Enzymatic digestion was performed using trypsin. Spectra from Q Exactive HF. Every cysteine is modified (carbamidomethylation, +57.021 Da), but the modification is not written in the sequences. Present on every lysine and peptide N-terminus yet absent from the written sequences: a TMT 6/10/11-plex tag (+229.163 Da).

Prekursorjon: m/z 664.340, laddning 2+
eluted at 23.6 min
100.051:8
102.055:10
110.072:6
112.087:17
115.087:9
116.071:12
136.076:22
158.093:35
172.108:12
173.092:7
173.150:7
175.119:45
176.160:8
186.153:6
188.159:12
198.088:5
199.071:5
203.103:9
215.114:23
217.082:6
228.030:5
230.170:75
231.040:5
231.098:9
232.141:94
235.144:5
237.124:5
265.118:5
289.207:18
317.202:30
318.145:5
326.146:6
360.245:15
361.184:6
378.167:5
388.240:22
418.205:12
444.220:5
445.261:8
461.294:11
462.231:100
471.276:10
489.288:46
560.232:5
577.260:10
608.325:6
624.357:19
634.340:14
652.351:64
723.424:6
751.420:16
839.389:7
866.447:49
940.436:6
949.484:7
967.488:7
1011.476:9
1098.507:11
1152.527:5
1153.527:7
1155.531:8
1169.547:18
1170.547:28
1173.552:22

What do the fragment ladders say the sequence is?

The precursor appears at m/z 664.340 with charge 2+; its neutral mass is 1326.665 Da.

The y series is read from the C-terminus and starts from water plus a proton (19.018):
y1 175.119: +156.101 = R
y2 232.141: +57.022 = G
y3 361.184: +129.043 = E
y4 462.231: +101.047 = T
y5 577.260: +115.029 = possibly D
y7 839.389: +262.129 = a mass that would fit V + Y
y8 940.436: +101.047 = T
y9 1011.476: +71.040 = A
The gap from the last y ion to the whole peptide (MH+) is 316.20, which corresponds to S with the terminal +229.16

b series, read from the N-terminus, starting from a proton (1.007):
b1 317.202: +316.195 = S with the terminal +229.16
b2 388.240: +71.038 = A
b3 489.288: +101.048 = T
b4 652.351: +163.063 = Y
b5 751.420: +99.069 = V
b6 866.447: +115.027 = possibly D
b7 967.488: +101.041 = T
Mass difference, last b ion to MH+ minus H2O: 342.17 = a mass that would fit R + W

Reading, N- to C-terminus: SATYV<115.027>TEGR (unresolved stretches are given as masses).

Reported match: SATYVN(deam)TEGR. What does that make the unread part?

N(deam) accounts for the 115.027 gap (calc. 115.027).
The peptide's calculated mass is 1326.662 Da.

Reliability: 0.99
Assignments: 175.119 [y1 +R]; 232.141 [y2 +G]; 361.184 [y3 +E]; 462.231 [y4 +T]; 577.260 [y5 +N(deam)]; 839.389 [y7 +YV]; 940.436 [y8 +T]; 1011.476 [y9 +A]; 317.202 [b1 +S]; 388.240 [b2 +A]; 489.288 [b3 +T]; 652.351 [b4 +Y]; 751.420 [b5 +V]; 866.447 [b6 +N(deam)]; 967.488 [b7 +T]; 158.093 [y1-17]; 215.114 [y2-17]; 444.220 [y4-18]; 560.232 [y5-17]; 471.276 [b3-18]; 634.340 [b4-18]; 949.484 [b7-18]; 289.207 [a1]; 360.245 [a2]; 461.294 [a3]; 624.357 [a4]; 723.424 [a5]; 173.092 [internal AT]; 199.071 [internal N(deam)T-18]; 203.103 [internal TE-28]; 217.082 [internal N(deam)T]; 231.098 [internal TE]; 237.124 [internal TY-28]; 265.118 [internal TY]; 378.167 [internal YVN(deam)]; 102.055 [imm(E)]; 112.087 [imm(R-17)]; 136.076 [imm(Y)]; 230.170 [cleaved tag]